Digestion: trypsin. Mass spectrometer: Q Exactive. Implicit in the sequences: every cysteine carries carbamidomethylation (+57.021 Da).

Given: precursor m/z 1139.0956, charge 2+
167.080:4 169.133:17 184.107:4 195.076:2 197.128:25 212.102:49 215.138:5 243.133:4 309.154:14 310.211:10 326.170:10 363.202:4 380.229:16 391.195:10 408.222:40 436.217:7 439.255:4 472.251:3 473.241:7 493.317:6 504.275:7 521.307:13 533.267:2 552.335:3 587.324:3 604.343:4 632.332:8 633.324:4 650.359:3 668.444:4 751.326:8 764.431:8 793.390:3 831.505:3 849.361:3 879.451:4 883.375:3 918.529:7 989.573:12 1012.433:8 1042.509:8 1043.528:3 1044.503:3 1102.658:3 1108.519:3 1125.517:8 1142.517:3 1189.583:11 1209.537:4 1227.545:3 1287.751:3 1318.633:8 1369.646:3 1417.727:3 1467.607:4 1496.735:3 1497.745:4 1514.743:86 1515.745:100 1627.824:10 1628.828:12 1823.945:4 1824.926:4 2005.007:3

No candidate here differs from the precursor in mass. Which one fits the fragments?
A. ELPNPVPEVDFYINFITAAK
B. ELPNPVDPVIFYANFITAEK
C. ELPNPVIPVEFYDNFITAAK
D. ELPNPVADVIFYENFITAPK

(C)
Matched b and y ions: 5 for A, 4 for B, 11 for C and 4 for D.

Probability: 0.99
Matched peaks:
- 215.138: a2
- 243.133: b2
- 309.154: internal PNP
- 310.211: internal PVI
- 326.170: internal PVE
- 408.222: internal PNPV
- 436.217: b4-H2O
- 439.255: internal IPVE
- 473.241: internal PVEF
- 521.307: internal PNPVI
- 533.267: b5-H2O
- 632.332: b6-H2O
- 633.324: b6-NH3
- 650.359: b6
- 751.326: internal PVEFYD
- 764.431: y7
- 879.451: y8
- 1042.509: y9
- 1189.583: y10
- 1318.633: y11
- 1417.727: y12
- 1496.735: b13-NH3
- 1497.745: y13-NH3
- 1514.743: y13
- 1515.745: y13 M+1
- 1627.824: b14
- 1628.828: b14 M+1
- 1823.945: y16